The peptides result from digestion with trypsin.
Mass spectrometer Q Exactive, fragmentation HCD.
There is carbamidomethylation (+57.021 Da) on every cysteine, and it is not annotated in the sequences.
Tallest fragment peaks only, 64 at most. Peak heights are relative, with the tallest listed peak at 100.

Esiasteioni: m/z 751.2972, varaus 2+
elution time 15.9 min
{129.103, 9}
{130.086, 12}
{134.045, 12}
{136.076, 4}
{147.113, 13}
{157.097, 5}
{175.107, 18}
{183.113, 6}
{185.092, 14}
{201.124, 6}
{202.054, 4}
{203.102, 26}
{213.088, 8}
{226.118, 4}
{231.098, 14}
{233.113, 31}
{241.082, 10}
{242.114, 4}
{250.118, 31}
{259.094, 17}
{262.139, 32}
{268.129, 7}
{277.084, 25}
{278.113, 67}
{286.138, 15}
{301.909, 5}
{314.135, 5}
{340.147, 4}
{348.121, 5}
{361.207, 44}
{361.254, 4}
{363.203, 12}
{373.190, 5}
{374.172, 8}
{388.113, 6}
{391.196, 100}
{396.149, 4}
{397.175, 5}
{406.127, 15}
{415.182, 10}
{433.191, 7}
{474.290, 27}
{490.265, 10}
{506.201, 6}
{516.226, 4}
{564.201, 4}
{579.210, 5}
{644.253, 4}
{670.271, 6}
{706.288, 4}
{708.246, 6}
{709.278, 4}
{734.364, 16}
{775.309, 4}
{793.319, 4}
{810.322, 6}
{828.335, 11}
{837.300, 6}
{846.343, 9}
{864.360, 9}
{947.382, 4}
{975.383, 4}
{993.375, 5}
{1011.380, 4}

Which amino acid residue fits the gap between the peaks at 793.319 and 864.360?
A difference of 71.041 is observed; it matches alanine (A), residue mass 71.037.

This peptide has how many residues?
It contains 14 residues.

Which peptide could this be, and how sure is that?
TTTETGDSAM[Oxidation]EEVD
Confidence: confident
Also possible: none

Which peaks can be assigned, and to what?
y1+ +D (134.05) | y2+ +V (233.11) | y6+ (709.28) | b2+ +TT (203.10) | b4+ +TE (433.19) | b7+ +TGD (706.29) | b8+ +S (793.32) | b9+ +A (864.36) | b2-H2O+ (185.09) | b3-H2O+ (286.14) | b4-H2O+ (415.18) | b5-H2O+ (516.23) | b8-H2O+ (775.31) | b9-H2O+ (846.34) | b10-H2O+ (993.38) | a2+ (175.11) | int(AM[Oxidation]E) (348.12) | int(M[Oxidation]EE) (406.13)

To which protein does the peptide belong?
Histidine kinase/HSP90-like ATPase domain-containing protein (BJF96_g10073, A0AA44W839), residues 688 to 701; the same sequence is also encoded elsewhere (other genes: 1).

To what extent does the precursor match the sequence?
Calculated m/z: 751.2960; error: +1.7 ppm.

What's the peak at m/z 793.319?
Peak m/z 793.319 -> b8+: the first 8 residues (TTTETGDS), charge 1+.

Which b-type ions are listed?
b2, b4, b7, b8 and b9.